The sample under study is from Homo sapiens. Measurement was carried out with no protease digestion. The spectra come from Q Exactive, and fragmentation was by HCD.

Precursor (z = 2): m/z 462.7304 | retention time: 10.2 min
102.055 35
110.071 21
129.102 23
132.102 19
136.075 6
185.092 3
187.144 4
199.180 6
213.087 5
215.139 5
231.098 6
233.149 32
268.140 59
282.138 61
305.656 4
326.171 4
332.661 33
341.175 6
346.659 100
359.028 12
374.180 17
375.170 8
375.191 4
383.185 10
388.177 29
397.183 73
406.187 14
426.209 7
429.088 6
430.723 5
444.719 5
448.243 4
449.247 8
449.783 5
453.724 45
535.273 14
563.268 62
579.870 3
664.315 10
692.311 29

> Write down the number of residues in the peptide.
Residues: 8.

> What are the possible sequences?
(-17.03)-QRASHETL [confident]

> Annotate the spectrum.
132.102 -> y1, 233.149 -> y2, 268.140 -> b2, 426.209 -> b4, 563.268 -> b5, 282.138 -> b5 2+, 692.311 -> b6, 346.659 -> b6 2+, 397.183 -> b7 2+, 215.139 -> y2-H2O, 388.177 -> b7-H2O 2+, 535.273 -> a5, 664.315 -> a6, 453.724 -> parent-H2O 2+, 213.087 -> internal ET-H2O, 231.098 -> internal ET, 102.055 -> immonium E, 110.071 -> immonium H

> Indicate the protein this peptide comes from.
Centromere protein O (CENPO, Q9BU64), residues 267 to 274.

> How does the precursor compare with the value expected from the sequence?
The theoretical value, m/z 462.7303, yields a relative error of +0.2 ppm.

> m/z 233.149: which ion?
The ion at m/z 233.149 is y2, corresponding to the last 2 residues (TL), charge 1+.

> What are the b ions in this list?
b2, b4, b5, b6 and b7.